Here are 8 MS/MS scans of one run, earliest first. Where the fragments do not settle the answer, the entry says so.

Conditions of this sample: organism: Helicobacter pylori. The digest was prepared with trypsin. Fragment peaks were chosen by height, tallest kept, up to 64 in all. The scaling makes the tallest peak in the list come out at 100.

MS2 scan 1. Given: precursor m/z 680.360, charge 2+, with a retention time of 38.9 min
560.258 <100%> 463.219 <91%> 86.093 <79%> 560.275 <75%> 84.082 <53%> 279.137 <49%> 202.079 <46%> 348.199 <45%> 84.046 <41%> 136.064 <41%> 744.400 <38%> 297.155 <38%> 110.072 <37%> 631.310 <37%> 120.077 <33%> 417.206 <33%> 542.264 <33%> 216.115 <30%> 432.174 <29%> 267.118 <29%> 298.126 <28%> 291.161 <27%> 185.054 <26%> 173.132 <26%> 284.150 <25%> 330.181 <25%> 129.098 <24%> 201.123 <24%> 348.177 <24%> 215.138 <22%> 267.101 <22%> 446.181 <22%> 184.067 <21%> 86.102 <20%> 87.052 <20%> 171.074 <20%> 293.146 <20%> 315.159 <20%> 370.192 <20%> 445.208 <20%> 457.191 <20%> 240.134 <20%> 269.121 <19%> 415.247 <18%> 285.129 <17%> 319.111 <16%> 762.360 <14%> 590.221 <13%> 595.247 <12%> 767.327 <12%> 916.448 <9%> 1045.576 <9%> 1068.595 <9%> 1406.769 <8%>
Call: NSITSILAPN[+0.9840]GSGK [near certain]
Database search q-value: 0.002 | Protein's organism: Helicobacter pylori
Peak annotations:
ion	m/z
y5	463.219
Imm-L/I	86.093
y6	560.275
Imm-K-NH3	84.082
b2	202.079
y8	744.400
b3-H2O	297.155
y7	631.310
y6-H2O	542.264
y3	291.161
b2-NH3	185.054
internal SI-CO	173.132
y4-H2O	330.181
internal SI	201.123
y4	348.177
internal IT	215.138
y5-NH3	446.181
b2-H2O	184.067
a1	87.052
b3	315.159
y5-H2O	445.208
y11	1045.576

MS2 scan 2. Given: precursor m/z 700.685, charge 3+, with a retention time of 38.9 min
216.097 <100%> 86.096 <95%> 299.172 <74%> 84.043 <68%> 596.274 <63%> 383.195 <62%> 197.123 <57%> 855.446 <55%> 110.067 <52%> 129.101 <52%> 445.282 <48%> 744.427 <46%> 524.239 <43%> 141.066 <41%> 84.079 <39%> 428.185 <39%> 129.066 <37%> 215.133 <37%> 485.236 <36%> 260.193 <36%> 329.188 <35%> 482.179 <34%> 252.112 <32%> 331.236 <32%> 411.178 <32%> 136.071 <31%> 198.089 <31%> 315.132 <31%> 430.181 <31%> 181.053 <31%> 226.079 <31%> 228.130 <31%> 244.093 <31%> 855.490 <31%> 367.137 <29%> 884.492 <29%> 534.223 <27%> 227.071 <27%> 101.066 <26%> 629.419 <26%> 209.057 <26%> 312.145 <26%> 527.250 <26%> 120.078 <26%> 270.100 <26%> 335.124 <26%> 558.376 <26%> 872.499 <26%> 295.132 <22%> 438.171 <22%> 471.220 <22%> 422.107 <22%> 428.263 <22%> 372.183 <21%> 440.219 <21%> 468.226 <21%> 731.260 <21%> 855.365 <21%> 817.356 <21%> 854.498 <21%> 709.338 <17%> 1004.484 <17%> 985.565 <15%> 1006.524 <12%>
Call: TNLNENDANEIQN[+0.9840]AINALK [near certain]
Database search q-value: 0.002 | Protein's organism: Helicobacter pylori
Peak annotations:
ion	m/z
b2	216.097
Imm-L/I	86.096
internal AIN	299.172
Imm-E-H2O	84.043
y8-NH3	855.446
y1-H2O	129.101
y4	445.282
y7	744.427
Imm-K-NH3	84.079
internal NEIQ	485.236
y2	260.193
b3	329.188
y3	331.236
b2-H2O	198.089
internal ANE	315.132
y6	629.419
b3-NH3	312.145
y5	558.376
y8	872.499
internal NLNE	471.220
y4-NH3	428.263
b8-NH3	855.365
y9	985.565

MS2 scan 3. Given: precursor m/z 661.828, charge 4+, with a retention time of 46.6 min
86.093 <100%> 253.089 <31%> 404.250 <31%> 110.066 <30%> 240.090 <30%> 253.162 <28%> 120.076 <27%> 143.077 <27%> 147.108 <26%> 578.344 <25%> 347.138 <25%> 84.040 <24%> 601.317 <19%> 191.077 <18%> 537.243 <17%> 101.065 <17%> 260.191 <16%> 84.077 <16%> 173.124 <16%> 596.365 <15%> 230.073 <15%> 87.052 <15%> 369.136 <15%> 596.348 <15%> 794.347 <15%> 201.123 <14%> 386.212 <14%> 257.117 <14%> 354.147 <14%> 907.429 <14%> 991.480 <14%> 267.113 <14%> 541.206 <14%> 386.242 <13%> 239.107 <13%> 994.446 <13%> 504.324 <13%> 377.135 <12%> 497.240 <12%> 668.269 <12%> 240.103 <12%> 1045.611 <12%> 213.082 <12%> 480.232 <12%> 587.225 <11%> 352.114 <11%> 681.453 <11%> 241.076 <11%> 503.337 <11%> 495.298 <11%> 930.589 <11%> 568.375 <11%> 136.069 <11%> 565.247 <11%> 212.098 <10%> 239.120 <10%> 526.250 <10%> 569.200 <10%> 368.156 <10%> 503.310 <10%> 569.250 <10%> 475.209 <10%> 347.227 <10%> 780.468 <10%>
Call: SMQQEANDIQTNTHDINSIVGSIK selected as M+1 [long shot]; SMQQEAN[+0.9840]DIQTNTHDINSIVGSIK [long shot]; SMQQEANDIQTN[+0.9840]THDINSIVGSIK [long shot]; SMQQEANDIQ[+0.9840]TNTHDINSIVGSIK [long shot]
The extra dalton could be deamidation or an isotope peak.
Peak annotations for the leading candidate:
ion	m/z
y4	404.250
y1	147.108
b3	347.138
a2	191.077
y2	260.191
y4-H2O	386.242
y10	1045.611
b5-NH3	587.225
y9	930.589
y5	503.310
b4	475.209
y3	347.227

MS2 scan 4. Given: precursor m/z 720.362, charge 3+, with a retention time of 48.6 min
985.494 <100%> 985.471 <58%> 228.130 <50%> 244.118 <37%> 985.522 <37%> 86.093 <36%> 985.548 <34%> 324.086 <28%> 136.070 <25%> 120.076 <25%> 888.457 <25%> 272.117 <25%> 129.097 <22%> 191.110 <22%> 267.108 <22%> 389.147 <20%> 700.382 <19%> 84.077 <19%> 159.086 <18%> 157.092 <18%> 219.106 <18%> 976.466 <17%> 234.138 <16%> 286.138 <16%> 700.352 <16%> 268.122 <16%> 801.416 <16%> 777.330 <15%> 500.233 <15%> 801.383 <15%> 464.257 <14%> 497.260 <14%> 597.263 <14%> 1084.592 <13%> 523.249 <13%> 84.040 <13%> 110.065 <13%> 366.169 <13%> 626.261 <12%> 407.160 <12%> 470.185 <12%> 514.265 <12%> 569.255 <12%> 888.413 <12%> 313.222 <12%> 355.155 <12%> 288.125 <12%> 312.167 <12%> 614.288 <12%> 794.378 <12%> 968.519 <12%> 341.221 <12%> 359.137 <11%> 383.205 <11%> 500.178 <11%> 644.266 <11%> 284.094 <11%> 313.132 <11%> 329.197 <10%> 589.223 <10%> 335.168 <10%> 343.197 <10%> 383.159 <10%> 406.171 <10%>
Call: N[+0.9840]GVVENYQAVVPSTWNAGPR [very likely]
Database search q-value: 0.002
Peak annotations:
ion	m/z
y9	985.494
b3	272.117
internal ENY-H2O	389.147
b9	976.466
internal PST	286.138
y6	700.352
y7	801.416
b7	777.330
b5	500.233
y5-NH3	497.260
b6-NH3	597.263
y10	1084.592
internal ENY	407.160
y5	514.265
y8	888.413
y3-NH3	312.167
b6	614.288
y4-NH3	383.205
y3	329.197
internal NYQ	406.171

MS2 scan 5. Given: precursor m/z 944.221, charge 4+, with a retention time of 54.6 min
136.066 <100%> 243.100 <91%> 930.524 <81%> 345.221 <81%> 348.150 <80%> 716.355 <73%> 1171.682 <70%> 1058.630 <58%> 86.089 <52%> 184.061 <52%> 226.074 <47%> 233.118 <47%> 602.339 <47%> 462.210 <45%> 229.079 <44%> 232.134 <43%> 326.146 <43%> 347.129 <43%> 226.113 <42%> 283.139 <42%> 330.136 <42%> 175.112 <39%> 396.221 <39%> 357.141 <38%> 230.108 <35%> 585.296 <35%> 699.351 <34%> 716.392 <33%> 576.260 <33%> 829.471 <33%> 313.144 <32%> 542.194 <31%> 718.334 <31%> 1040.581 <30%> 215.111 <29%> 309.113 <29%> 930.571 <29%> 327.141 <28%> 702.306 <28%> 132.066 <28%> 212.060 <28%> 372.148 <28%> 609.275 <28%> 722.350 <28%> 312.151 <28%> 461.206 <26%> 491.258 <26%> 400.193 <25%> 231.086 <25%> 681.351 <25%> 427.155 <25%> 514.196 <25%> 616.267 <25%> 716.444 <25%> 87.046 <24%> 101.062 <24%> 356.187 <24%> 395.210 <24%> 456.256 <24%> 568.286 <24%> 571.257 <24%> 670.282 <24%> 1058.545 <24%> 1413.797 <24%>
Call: NNPYSPQGIETNYYLNQNSYNQIQTINQELGR [likely]; NNPYSPQGIETNYYLNQNTYNQVQTINQELGR [long shot]
Different peptides fit this precursor.
Peak annotations for the leading candidate:
ion	m/z
y8	930.524
y3	345.221
y6	716.355
y10	1171.682
y5	602.339
internal NPYS	462.210
y2	232.134
b3	326.146
y5-NH3	585.296
y6-NH3	699.351
b5	576.260
y7	829.471
y9-H2O	1040.581
y2-NH3	215.111
b3-NH3	309.113
b2-NH3	212.060
y4-H2O	456.256
y9	1058.545
y12	1413.797

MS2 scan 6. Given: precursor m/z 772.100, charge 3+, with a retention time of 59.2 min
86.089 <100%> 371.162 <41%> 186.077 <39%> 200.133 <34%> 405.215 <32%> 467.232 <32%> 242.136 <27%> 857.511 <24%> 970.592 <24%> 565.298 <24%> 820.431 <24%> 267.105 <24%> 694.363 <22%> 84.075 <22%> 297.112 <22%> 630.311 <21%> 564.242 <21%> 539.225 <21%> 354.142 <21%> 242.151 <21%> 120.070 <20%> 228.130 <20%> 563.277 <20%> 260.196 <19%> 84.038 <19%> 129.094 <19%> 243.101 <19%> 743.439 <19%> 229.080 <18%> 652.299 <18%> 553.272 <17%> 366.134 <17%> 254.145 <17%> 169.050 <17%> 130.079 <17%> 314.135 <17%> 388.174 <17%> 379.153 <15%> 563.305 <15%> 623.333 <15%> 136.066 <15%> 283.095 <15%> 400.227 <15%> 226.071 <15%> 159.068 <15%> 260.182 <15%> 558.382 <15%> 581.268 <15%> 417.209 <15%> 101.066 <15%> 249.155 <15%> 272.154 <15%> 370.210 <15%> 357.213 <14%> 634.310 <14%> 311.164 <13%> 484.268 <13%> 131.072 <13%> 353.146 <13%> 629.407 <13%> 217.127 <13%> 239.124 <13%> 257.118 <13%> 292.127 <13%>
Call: SAIQYLQGQQNILNNAANLLK [very likely]
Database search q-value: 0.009 | Protein's organism: Helicobacter pylori | Cleavage: one end was not made by the enzyme
Peak annotations:
ion	m/z
y8	857.511
y9	970.592
b5	563.277
y2	260.196
y7	743.439
b3-H2O	254.145
b4	400.227
y5	558.382
b3	272.154
y6	629.407

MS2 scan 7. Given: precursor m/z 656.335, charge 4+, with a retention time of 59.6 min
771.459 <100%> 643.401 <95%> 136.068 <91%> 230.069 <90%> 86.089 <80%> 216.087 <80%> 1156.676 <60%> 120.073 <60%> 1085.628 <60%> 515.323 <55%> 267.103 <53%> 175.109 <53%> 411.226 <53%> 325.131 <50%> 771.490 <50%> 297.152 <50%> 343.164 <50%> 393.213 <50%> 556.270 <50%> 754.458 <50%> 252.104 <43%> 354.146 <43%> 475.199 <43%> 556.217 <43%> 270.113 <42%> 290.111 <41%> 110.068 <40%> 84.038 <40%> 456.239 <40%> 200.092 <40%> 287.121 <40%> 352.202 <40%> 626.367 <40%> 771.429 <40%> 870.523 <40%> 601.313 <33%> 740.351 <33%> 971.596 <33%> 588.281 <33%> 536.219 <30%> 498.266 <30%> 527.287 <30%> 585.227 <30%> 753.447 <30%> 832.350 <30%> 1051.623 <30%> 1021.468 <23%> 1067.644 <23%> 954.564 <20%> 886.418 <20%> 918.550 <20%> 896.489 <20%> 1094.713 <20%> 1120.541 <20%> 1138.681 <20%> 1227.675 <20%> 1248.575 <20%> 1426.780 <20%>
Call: NN[+0.9840]ILAQSGSYAMSQANTVQQNILR [toss-up]; N[+0.9840]NILAQSGSYAMSQANTVQQNILR [long shot]
Too few site-determining ions to place the modification firmly.
Protein's organism: Helicobacter pylori
Peak annotations for the leading candidate:
ion	m/z
y6	771.459
y5	643.401
b2	230.069
y10	1156.676
y9	1085.628
y4	515.323
b3	343.164
y6-NH3	754.458
b4	456.239
y5-NH3	626.367
y7	870.523
y8	971.596
b5	527.287
y9-H2O	1067.644
y8-NH3	954.564
b9	886.418
b11	1120.541
y10-H2O	1138.681

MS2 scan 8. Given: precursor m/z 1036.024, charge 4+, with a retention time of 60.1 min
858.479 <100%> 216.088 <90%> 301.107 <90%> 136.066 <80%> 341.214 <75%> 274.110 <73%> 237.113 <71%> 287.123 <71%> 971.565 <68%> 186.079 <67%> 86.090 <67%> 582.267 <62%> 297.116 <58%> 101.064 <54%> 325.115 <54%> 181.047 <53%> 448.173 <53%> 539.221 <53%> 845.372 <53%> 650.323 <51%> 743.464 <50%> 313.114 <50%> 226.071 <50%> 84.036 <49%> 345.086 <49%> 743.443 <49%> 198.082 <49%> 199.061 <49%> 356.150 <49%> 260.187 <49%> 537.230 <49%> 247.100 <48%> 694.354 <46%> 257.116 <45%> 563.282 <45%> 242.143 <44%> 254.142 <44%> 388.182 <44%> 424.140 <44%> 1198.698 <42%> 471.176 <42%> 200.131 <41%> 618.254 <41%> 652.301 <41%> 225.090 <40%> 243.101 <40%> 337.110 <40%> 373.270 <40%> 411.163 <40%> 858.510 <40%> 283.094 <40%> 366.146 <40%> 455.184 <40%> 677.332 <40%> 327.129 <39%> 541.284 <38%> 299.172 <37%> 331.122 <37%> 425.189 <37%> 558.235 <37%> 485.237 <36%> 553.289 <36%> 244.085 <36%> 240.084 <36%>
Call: NGSSGASGATGSDGQTYSTQAIQYLQRQQNILN[+0.9840]NAANLLK [toss-up]; NGSSGASGATGSDGQTYSTQAIQYLQRQQNILNNAAN[+0.9840]LLK [long shot]; NGSSGASGATGSDGQTYSTQAIQYLQRQQNILNN[+0.9840]AANLLK [long shot]
Too few site-determining ions to place the modification firmly.
Peak annotations for the leading candidate:
ion	m/z
y8	858.479
y9	971.565
y7	743.443
y11	1198.698
b8	618.254